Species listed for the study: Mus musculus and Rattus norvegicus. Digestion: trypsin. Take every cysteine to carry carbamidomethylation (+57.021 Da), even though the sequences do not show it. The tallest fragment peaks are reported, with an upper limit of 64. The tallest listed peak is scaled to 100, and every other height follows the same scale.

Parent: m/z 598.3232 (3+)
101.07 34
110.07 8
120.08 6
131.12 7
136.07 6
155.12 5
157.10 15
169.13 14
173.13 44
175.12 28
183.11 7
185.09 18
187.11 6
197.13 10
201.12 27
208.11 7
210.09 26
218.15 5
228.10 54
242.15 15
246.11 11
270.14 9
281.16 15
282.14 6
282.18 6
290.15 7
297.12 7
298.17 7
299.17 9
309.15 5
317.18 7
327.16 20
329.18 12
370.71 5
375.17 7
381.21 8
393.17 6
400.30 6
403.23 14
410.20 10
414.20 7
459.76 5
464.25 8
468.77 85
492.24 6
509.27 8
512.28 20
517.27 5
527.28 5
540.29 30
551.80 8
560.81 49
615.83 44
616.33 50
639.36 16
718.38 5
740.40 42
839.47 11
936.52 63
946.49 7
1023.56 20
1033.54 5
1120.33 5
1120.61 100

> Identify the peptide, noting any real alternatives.
GSTVSLQPSPVTVHIDR [99%]

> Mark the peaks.
- Q immonium, 101.07
- H immonium, 110.07
- internal-PS-CO, 157.10
- internal-PV-CO, 169.13
- internal-TV-CO, 173.13
- y1+, 175.12
- internal-TV-H2O, 183.11
- internal-PS, 185.09
- internal-VS, 187.11
- internal-PV, 197.13
- internal-TV, 201.12
- b3-H2O+, 228.10
- internal-LQ, 242.15
- b3+, 246.11
- internal-PSP, 282.14
- y2+, 290.15
- internal-PVT, 298.17
- b4-H2O+, 327.16
- internal-SLQ, 329.18
- y6++, 370.71
- internal-PSPV, 381.21
- y3+, 403.23
- internal-QPSP, 410.20
- b5-H2O+, 414.20
- y8-H2O++, 459.76
- y8++, 468.77
- y9++, 512.28
- b6-H2O+, 527.28
- y4+, 540.29
- y10-H2O++, 551.80
- y10++, 560.81
- y11-H2O++, 615.83
- y11-NH3++, 616.33
- y5+, 639.36
- y6+, 740.40
- y7+, 839.47
- y8+, 936.52
- y9+, 1023.56
- y10+, 1120.61

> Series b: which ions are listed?
b3.

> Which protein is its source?
Bridge-like lipid transfer protein family member 3B (Bltp3b, A2RSJ4, Mus musculus), residues 1328 to 1344.